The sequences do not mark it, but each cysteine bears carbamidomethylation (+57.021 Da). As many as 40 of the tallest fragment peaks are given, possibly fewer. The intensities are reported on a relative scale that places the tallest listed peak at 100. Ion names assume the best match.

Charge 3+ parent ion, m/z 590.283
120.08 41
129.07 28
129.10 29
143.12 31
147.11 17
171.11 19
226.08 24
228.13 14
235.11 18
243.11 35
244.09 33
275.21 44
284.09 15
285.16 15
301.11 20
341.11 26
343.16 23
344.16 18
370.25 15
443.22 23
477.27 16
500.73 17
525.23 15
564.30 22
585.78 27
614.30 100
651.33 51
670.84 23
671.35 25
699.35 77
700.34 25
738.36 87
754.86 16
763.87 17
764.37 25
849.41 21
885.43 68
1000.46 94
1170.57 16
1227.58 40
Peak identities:
147.11  y1
275.21  y2
477.27  y4
564.30  y5
651.33  y6
738.36  y7
885.43  y8
443.22  y8++
1000.46  y9
500.73  y9++
1170.57  y11
585.78  y11++
1227.58  y12
614.30  y12++
670.84  y13++
699.35  y14++
763.87  y15++
849.41  y17++
129.07  b2
243.11  b3
129.10  y1-H2O
754.86  y15-H2O++
226.08  b3-NH3
525.23  b6-NH3
143.12  internal GL-CO
171.11  internal GL
228.13  internal GLG
235.11  internal FS
244.09  internal NE
285.16  internal GLGG
301.11  internal GNE
343.16  internal GGID
120.08  immonium F
671.35  y13++ isotope
764.37  y15++ isotope
Putative peptide: AGNEGLGGIDFSSSSDKK [0.99]
Mods: none; Elemental formula: C73H117N21O30; Calculated mass: 1767.8275 Da; Bond coverage: 15 of 17; Species: Homo sapiens; Observed mass: 1767.827 Da

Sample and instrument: The sample was sourced from Homo sapiens. These are HCD spectra.